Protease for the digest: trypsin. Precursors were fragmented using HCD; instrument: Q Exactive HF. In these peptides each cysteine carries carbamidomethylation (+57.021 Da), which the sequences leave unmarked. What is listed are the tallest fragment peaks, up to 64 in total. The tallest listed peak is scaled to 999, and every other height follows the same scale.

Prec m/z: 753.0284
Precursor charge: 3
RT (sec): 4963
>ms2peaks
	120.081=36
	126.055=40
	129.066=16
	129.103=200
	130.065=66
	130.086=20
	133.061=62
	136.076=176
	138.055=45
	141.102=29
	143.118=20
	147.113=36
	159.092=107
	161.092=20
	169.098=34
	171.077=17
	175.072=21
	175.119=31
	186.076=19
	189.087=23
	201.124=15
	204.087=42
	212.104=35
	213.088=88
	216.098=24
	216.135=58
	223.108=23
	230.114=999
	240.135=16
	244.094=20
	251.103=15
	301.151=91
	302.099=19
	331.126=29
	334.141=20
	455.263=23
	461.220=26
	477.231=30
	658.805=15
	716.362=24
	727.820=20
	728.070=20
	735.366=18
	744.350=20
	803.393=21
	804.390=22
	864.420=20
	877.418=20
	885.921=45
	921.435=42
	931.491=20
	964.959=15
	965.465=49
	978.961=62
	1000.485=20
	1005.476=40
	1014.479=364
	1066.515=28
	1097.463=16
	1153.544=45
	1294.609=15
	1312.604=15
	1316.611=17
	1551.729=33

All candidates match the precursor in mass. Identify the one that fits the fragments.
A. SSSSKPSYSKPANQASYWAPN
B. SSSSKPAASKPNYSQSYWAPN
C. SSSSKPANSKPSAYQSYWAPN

B; SSSSKPAASKPNYSQSYWAPN. b and y ions with a match: 9 for A, 12 for B and 9 for C.

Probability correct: 0.99
Peak labels: 133.061 [y1]; 230.114 [y2]; 301.151 [y3]; 175.072 [b2]; 477.231 [b5]; 716.362 [b8]; 803.393 [b9]; 931.491 [b10]; 804.390 [b16++]; 885.921 [b17++]; 978.961 [b18++]; 1014.479 [b19++]; 212.104 [y2-H2O]; 213.088 [y2-NH3]; 1097.463 [y9-H2O]; 244.094 [b3-H2O]; 331.126 [b4-H2O]; 1005.476 [b19-H2O++]; 141.102 [int(PA-CO)]; 169.098 [int(PA)]; 216.098 [int(SQ)]; 216.135 [int(SK)]; 223.108 [int(YS-CO)]; 240.135 [int(PAA)]; 251.103 [int(YS)]; 455.263 [int(PAASK)]; 136.076 [imm(Y)]; 159.092 [imm(W)]